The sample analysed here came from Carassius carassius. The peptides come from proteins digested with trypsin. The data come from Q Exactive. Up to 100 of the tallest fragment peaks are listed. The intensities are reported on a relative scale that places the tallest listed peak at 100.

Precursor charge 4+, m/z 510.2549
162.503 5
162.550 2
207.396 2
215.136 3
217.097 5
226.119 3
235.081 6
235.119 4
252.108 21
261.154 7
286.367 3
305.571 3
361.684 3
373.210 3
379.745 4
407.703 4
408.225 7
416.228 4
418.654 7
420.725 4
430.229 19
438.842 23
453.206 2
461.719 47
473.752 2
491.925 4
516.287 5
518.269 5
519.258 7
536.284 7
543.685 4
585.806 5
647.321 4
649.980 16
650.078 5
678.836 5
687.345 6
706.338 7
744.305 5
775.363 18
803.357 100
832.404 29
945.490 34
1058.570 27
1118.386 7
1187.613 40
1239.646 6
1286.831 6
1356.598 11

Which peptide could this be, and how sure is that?
NHSAALTHLLEADEQFNK
How sure: 0.99
Alternatives: n/a

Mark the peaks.
y2	261.15
y3	408.23
y4	536.28
b2	252.11
b8	832.40
b9	945.49
b10	1058.57
b11	1187.61
b13(2+)	687.35
y4-18	518.27
y4-17	519.26
y5-18	647.32
b2-17	235.08
b8-18(2+)	407.70
b13-17(2+)	678.84

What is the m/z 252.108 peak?
The identity of the m/z 252.108 peak is b2: the first 2 residues (NH), charge 1+.